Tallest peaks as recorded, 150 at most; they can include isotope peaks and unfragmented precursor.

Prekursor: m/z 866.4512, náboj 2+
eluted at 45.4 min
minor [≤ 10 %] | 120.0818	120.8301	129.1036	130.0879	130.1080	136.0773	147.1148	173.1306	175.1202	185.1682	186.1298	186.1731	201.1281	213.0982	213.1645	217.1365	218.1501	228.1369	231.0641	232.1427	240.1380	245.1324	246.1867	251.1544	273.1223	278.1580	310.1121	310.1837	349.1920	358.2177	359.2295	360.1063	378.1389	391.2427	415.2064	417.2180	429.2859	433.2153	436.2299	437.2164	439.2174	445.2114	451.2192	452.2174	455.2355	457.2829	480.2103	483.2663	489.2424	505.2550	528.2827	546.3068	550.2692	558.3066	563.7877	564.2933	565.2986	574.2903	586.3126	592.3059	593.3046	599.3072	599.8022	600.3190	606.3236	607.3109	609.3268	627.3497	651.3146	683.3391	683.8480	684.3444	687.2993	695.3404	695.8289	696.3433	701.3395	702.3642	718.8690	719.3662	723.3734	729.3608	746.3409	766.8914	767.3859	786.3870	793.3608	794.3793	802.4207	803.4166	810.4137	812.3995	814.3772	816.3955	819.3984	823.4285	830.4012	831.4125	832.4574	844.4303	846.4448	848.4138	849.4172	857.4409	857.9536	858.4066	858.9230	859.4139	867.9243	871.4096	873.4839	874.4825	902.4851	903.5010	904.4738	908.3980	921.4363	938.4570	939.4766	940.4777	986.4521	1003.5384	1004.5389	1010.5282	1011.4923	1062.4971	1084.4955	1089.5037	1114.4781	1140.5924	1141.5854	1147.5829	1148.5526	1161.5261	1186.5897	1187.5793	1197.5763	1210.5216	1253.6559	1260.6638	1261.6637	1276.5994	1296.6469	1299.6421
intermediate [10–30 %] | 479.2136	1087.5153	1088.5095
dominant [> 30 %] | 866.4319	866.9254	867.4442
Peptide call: C(pyrocam)VVHIHTPAGAAVSAMK, leaning
Assigned peaks: 129.1036 (y1-H2O), 130.0879 (y1-NH3), 130.1080 (y1-H2O 13C), 147.1148 (y1), 278.1580 (y2), 349.1920 (y3), 436.2299 (y4), 451.2192 (a4), 455.2355 (b8-H2O^2), 479.2136 (b4), 563.7877 (b11^2), 574.2903 (b5-H2O), 592.3059 (b5), 593.3046 (b5 13C), 599.3072 (b12^2), 606.3236 (y6), 627.3497 (y13^2), 683.3391 (b14-H2O^2), 718.8690 (b15-H2O^2), 719.3662 (b15-H2O^2 13C), 729.3608 (b6), 812.3995 (b7-H2O), 830.4012 (b7), 857.4409 (p-H2O^2), 902.4851 (y10), 1003.5384 (y11), 1004.5389 (y11 13C), 1140.5924 (y12), 1197.5763 (b12), 1253.6559 (y13), 1296.6469 (b13)

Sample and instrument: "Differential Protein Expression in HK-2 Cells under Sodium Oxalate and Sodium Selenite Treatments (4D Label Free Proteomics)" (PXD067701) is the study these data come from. Sample from Homo sapiens. Conditions of this sample: strain: HK-2; material: cells. The digestion used trypsin. The mass spectrometer used was Q Exactive, with HCD as the fragmentation method.